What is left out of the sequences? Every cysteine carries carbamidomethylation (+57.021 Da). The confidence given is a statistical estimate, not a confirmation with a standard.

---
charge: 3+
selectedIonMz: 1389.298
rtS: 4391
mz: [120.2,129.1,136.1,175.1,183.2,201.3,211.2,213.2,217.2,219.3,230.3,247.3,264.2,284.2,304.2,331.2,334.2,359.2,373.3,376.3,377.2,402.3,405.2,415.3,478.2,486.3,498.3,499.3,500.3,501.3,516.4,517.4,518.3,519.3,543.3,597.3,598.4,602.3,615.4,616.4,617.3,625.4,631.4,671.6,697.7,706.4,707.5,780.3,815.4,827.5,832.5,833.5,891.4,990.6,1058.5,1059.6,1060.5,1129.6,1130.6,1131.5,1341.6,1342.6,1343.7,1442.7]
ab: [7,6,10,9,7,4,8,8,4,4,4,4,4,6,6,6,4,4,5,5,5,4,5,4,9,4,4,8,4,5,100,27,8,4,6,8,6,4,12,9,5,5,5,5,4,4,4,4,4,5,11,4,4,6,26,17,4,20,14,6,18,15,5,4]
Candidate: VTGDKNPDYTGTYVFTNDFAALMSDTPDAPESNDPLMR
Assignment confidence: 0.90
Formula: C180H269N45O65S2
Monoisotopic mass: 4164.8569 Da
Matched intensity: 64%
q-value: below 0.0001
Source protein: Galactose-1-phosphate uridylyltransferase (galT, A0A9Q7EEE9)
Protein's organism: Escherichia coli
Measured neutral mass: 4164.872 Da
Order not fixed by the main ion series: V1-T2, G3-D4, P7-D8, T10-T12, Y13-D25, P27-D28, P30-E31, S32-N33, P35-M37
Fragment matches: 175.1 -> y1; 516.4 -> y4; 631.4 -> y5; 832.5 -> y7; 1058.5 -> y9; 1129.6 -> y10; 1341.6 -> y12; 1442.7 -> y13; 201.3 -> b2; 373.3 -> b4; 501.3 -> b5; 615.4 -> b6; 827.5 -> b8; 990.6 -> b9; 625.4 -> b12(2+); 402.3 -> y3-NH3; 498.3 -> y4-H2O; 499.3 -> y4-NH3; 815.4 -> y7-NH3; 183.2 -> b2-H2O; 597.3 -> b6-H2O; 230.3 -> a3; 120.2 -> F immonium; 136.1 -> Y immonium; 517.4 -> y4 M+1; 833.5 -> y7 M+1; 1059.6 -> y9 M+1; 1342.6 -> y12 M+1

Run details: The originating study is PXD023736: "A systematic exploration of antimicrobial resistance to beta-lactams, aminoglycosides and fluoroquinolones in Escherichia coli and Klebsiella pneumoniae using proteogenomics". Taxonomy: Escherichia coli. The sample: material: cell pellet; medium: Mueller-Hinton II broth; time: overnight culture. Digestion enzyme: trypsin. Acquisition: HCD on Orbitrap Fusion Lumos. Fragment masses are of low resolution, good to about 0.5 m/z.